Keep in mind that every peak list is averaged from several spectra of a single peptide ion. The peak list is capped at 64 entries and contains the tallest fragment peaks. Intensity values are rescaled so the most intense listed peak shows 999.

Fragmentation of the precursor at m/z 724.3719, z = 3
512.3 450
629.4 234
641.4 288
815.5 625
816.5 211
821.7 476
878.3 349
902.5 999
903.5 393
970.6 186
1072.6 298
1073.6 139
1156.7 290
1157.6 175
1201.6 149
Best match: [+42.0106]-MDKIVEVIEGLSSSESHIR (0.98)
Modified residues: acetylation on the N-terminus
Calculated monoisotopic mass: 2170.0940 Da
Intensity explained: 100%
Annotation: 512.3 (y4); 629.4 (b5); 641.4 (y5); 815.5 (y7); 816.5 (y7 iso1); 821.7 (y15(2+)); 878.3 (y16(2+)); 902.5 (y8); 903.5 (y8 iso1); 970.6 (b8); 1072.6 (y10); 1073.6 (y10 iso1); 1156.7 (b10); 1157.6 (b10 iso1); 1201.6 (y11)

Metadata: The sample analysed here came from Plasmodium falciparum. Fragmentation = CID. The fragment scans are low resolution (about ±0.5 m/z).